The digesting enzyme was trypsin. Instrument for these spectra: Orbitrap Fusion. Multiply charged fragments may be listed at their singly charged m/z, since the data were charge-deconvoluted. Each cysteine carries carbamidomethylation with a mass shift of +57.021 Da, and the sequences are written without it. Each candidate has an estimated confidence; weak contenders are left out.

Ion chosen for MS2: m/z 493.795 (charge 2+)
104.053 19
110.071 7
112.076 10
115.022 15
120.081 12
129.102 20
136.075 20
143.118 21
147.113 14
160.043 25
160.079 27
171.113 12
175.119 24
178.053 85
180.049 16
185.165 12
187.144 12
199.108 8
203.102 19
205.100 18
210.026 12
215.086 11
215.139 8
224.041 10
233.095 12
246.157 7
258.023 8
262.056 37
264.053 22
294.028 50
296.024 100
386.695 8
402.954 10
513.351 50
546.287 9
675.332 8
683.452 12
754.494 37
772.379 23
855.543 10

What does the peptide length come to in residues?
9 residues long.

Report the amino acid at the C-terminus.
That is arginine (R).

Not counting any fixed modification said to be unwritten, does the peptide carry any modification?
None.

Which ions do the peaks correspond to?
513.351 (y4) | 754.494 (y7) | 175.119 (y1) | 104.053 (M immonium) | 205.100 (a2) | 233.095 (b2) | 683.452 (y6) | 215.086 (b2-H2O) | 855.543 (y8)

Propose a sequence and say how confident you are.
MTAGIPLKR (confidence 0.99)

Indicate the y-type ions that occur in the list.
y1, y4, y6, y7 and y8.

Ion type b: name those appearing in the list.
b2.

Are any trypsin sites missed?
1, namely after K8.